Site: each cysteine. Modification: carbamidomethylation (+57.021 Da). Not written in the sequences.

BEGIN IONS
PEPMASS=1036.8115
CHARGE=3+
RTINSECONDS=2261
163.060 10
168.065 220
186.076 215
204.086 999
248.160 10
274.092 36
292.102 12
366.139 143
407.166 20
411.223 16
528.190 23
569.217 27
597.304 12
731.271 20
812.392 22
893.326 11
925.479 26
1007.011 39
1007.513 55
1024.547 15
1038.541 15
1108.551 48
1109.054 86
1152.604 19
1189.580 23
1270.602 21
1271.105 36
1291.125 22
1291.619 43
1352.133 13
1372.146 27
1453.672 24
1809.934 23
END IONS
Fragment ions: 248.160: y2; 411.223: y3; 597.304: y4; 812.392: y6; 925.479: y7; 1024.547: y8; 1152.604: y9; 1007.513: y8-NH3; 168.065: HexNAc-2H2O; 186.076: HexNAc-H2O; 204.086: HexNAc; 366.139: HexHexNAc; 528.190: Hex2HexNAc; 1007.011: Y1 2+; 1108.551: Y2 2+; 1189.580: Y3 2+; 1270.602: Y4 2+; 1809.934: Y0; 1109.054: Y2 2+ isotope; 1271.105: Y4 2+ isotope
ID: LNDTTLQVLNTWYTK, glycosylated (about 1298 Da of glycan, composition uncertain), probability 0.90
Observed mass: 3107.413 Da

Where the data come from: Digest: trypsin. Dissociation method: HCD.